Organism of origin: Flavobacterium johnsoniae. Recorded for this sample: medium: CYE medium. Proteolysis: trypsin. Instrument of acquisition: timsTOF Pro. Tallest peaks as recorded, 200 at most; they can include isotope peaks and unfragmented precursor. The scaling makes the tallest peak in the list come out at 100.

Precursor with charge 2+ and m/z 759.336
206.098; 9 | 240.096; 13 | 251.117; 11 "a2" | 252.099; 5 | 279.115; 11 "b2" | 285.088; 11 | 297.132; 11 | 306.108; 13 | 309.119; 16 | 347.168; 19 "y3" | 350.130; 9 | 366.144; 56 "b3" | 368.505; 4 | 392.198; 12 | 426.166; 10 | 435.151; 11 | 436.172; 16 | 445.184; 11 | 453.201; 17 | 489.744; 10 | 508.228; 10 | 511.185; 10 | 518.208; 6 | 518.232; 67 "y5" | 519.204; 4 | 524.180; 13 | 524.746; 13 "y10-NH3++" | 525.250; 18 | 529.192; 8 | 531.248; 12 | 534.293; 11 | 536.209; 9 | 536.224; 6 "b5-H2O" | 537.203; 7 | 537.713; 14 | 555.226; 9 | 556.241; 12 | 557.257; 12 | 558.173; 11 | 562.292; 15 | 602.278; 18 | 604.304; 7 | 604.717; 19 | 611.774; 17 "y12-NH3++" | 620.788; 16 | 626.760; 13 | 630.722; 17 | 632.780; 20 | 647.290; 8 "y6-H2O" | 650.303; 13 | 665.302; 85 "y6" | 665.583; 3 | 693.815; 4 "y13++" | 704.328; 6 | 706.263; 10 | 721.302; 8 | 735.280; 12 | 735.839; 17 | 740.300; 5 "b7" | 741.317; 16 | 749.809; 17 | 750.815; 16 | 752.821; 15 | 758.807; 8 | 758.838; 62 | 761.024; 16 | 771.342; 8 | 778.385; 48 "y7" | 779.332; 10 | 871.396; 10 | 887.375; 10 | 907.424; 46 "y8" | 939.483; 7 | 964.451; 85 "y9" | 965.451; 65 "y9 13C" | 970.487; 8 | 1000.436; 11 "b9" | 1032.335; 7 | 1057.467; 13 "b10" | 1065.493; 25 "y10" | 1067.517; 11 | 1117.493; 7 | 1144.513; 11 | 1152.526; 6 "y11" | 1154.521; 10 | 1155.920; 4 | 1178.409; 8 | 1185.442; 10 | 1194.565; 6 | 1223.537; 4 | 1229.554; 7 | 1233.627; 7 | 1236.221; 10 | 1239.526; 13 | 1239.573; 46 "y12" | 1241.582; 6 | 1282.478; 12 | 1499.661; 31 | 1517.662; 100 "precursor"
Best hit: MFSSTGELFGNGDR
Reliability: 0.99
Other contenders: none
Modifications: none; Elemental formula: C64H96N18O23S; Calculated mass: 1516.6616 Da; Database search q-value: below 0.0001; From protein: Kdo domain containing protein (SAMN05444388_105263, A0A1M5P7I4); Order taken from the database: G12-R14